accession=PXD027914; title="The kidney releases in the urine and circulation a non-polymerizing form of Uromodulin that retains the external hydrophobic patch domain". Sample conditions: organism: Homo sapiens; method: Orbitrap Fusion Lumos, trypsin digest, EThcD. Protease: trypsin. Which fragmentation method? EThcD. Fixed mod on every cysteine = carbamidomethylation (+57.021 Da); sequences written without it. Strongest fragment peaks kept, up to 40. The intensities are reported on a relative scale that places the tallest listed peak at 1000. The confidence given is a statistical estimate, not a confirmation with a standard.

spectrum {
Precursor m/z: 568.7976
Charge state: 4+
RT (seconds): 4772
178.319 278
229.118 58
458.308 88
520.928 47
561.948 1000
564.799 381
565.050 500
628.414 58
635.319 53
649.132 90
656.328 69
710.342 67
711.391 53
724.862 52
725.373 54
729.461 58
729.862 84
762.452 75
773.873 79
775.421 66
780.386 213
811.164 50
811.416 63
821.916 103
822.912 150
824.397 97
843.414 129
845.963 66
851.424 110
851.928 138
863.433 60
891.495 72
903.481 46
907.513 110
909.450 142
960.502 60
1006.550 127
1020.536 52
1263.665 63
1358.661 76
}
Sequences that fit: {"THEGAAQGVQLLVLDHEEGLR": 0.60}
Measured neutral mass: 2271.161 Da
Peak assignments: y12 2+ at 711.391, c15 2+ at 775.421